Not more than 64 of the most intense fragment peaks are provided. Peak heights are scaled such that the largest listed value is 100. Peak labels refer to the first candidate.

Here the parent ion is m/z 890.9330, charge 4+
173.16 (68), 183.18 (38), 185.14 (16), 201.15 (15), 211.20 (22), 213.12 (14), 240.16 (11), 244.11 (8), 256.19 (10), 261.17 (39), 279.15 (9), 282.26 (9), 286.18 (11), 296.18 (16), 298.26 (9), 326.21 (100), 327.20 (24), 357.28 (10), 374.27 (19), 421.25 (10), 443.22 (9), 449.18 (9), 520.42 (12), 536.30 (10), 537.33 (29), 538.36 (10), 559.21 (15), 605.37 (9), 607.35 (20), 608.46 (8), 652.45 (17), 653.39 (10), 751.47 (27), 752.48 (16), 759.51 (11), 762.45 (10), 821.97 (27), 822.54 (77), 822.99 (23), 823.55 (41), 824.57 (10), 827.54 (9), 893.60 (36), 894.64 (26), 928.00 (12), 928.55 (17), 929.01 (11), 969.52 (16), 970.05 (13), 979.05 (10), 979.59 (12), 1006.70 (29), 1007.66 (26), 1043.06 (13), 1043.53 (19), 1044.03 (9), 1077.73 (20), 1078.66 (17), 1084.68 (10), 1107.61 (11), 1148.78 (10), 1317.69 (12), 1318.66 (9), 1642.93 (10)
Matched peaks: a2+ 173.16, b2-H2O+ 183.18, b2+ 201.15, y2-NH3+ 244.11, y2+ 261.17, b3+ 298.26, y3-NH3+ 357.28, y3+ 374.27, y4-NH3+ 520.42, y4+ 537.33, y4+ isotope 538.36, b6-H2O+ 605.37, y5+ 652.45, y5+ isotope 653.39, y6+ 751.47, y6+ isotope 752.48, y7+ 822.54, y8+ 893.60, y8+ isotope 894.64, y9+ 1006.70, y10+ 1077.73, y11+ 1148.78
Suggested sequence: SIPLDPIAGYKEPAC(+57.02)DDPDTEQAALAAVDYINK
Conf.: very likely, 90%
Elemental formula: C156H242N38O55S; Monoisotopic mass: 3559.7028 Da; Precursor mass error: +0.0 ppm; Explained intensity: 44%

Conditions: Enzyme: trypsin. Method used for fragmentation: HCD. Fragment tolerance: 0.5 m/z.